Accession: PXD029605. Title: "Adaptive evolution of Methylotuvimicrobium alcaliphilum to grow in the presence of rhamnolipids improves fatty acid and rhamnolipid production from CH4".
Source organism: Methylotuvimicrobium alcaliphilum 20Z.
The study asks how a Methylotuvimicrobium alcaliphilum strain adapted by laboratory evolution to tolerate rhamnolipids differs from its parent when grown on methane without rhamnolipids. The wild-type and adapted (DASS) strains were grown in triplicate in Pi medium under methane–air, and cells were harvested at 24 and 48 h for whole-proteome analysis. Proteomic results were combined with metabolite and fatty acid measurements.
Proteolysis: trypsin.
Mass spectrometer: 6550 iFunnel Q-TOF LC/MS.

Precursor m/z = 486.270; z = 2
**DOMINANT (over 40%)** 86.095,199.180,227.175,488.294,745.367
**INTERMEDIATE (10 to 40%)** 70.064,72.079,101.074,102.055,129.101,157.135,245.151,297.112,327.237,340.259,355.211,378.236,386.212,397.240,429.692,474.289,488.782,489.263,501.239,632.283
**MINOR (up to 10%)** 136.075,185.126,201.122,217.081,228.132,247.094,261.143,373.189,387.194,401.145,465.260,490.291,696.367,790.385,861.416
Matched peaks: y3 +PNR (386.212); y4 +D (501.239); y5 +M (632.283); y6 +L (745.367); y6^2 (373.189); b2 +II (227.175); b3 +L (340.259); a2 (199.180); imm. P (70.064); imm. L/I (86.095)
Peptide: IILMDPNR (confident)
Modifications: none | Monoisotopic mass: 970.5270 Da | Matched intensity: 46% | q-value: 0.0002 | Protein match: NADH-quinone oxidoreductase subunit G (fdh1A, G4T2C8) | Residues: 430-437 | Observed mass: 970.525 Da | Order not fixed by the main ion series: P6-R8